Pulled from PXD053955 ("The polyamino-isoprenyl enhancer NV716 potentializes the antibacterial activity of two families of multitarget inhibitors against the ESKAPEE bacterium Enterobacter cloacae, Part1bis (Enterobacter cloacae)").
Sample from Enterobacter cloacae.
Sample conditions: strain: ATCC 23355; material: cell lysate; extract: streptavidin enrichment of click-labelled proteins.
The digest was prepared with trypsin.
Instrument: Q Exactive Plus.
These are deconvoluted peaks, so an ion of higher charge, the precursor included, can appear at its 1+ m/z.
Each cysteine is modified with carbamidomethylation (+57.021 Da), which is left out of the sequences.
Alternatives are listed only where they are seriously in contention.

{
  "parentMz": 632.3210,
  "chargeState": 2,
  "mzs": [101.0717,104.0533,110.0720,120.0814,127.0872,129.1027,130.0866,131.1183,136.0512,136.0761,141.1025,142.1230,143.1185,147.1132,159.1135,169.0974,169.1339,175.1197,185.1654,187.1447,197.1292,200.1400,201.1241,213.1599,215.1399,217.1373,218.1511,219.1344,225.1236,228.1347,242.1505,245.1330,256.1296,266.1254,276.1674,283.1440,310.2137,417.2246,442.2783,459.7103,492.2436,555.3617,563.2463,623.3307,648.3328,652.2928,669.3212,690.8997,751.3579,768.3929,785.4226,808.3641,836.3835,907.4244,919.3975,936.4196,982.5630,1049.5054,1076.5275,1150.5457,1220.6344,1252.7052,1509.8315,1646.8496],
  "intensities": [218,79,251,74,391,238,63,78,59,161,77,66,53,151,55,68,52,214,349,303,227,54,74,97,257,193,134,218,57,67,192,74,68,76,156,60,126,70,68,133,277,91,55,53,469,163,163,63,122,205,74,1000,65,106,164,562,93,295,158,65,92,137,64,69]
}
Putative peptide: LTLQCGVSETR, almost certain, 99%
Modifications: only the fixed ones
Calculated mass: 1262.6289 Da
Mass error: -1.1 ppm
Intensity explained: 47%
Cleavages seen: 8 of 10
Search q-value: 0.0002
Observed mass: 1262.627 Da
Peaks accounted for: y7 (808.3641); y8 (936.4196); y6 (648.3328); a2 (187.1447); y9 (1049.5054); y4 (492.2436); b2 (215.1399); b2-H2O (197.1292); imm. Q (101.0717); y1 (175.1197); int. LQ (242.1505); y8-NH3 (919.3975); y2 (276.1674); y8-H2O(2+) (459.7103); b3-H2O (310.2137); y10 (1150.5457)